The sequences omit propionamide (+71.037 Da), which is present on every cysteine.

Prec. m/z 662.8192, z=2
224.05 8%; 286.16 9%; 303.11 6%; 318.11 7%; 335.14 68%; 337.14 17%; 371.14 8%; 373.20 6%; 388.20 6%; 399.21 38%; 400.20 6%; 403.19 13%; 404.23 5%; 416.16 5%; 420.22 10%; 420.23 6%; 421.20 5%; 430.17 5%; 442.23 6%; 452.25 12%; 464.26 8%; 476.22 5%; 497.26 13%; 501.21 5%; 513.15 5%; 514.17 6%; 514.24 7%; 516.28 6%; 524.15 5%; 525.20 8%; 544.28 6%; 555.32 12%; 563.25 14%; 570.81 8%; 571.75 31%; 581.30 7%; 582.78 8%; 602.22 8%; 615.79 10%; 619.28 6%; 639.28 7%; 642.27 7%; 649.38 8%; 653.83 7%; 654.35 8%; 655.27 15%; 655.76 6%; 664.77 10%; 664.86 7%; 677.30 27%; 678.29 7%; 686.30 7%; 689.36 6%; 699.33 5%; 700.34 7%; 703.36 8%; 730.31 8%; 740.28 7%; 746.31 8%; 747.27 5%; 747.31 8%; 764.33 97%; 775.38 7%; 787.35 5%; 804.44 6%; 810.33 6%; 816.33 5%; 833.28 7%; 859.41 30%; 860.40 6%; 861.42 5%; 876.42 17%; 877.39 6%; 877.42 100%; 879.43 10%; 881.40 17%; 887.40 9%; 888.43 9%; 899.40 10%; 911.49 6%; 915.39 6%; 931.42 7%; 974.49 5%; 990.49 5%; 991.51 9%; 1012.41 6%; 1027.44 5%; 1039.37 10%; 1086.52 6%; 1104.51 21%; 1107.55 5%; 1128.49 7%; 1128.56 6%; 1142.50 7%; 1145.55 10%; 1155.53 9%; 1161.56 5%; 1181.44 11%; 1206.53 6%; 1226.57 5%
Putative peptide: YGNIISYDHSR
Est. probability: 99%
Modified residues: none
Molecular formula: C58H85N17O19
Mass error: +2.3 ppm
Explained intensity: 37%
Organism: Homo sapiens
Order not fixed by the main ion series: G2-N3, H9-R11
Fragment ions:
ion	m/z
b3-NH3+	318.11
b3+	335.14
y3+	399.21
internal-YDH	416.16
y4+	514.24
b5-NH3+	544.28
y5+	677.30
y6-NH3+	747.31
y6+	764.33
y7-H2O+	859.41
y7-NH3+	860.40
y7+	877.42
y8+	990.49
y9-H2O+	1086.52
y10+	1161.56

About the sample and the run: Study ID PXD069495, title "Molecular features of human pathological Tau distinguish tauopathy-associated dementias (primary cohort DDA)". The sample originates from Homo sapiens. Experimental condition: material: cerebral cortex; clinical group: chronic traumatic encephalopathy; extract: sarkosyl-insoluble fraction. Proteolysis was carried out with trypsin. Measurements were performed with timsTOF Pro as the instrument.